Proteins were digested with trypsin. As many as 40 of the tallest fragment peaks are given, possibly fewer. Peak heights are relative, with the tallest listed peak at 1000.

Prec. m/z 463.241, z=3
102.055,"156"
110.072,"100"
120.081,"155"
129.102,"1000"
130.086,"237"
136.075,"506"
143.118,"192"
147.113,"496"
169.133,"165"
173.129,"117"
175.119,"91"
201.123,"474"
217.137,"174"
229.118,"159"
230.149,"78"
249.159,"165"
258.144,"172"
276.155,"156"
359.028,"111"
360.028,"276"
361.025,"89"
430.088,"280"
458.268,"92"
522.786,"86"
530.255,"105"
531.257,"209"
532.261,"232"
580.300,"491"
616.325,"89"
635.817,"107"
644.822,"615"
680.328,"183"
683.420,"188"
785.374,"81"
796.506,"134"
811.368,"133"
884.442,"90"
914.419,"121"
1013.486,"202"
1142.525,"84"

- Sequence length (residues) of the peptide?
  Number of residues: 12.

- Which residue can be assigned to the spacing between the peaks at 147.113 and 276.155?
  Observed difference: 129.042. Matching residue: glutamate (E). Residue mass: 129.043.

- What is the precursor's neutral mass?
  1386.701 Da [(m/z − 1.00728) × 3].

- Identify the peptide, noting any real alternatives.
  VEDEVRDAVVEK
Confidence in the match: almost certain

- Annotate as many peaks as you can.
    102.055 imm E
  129.102 y1-H2O
  130.086 y1-NH3
  147.113 y1
  201.123 a2
  229.118 b2
  258.144 y2-H2O
  276.155 y2
  458.268 y8^2
  522.786 y9^2
  580.300 y10^2
  635.817 y11-H2O^2
  644.822 y11^2
  914.419 b8
  1013.486 b9

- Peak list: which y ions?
  y1, y2, y8, y9, y10 and y11.

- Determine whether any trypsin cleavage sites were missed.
  Uncut after R6; total 1.

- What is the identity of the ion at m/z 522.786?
  The peak at m/z 522.786 is assigned to y9^2, which represents the last 9 residues (EVRDAVVEK), charge 2+.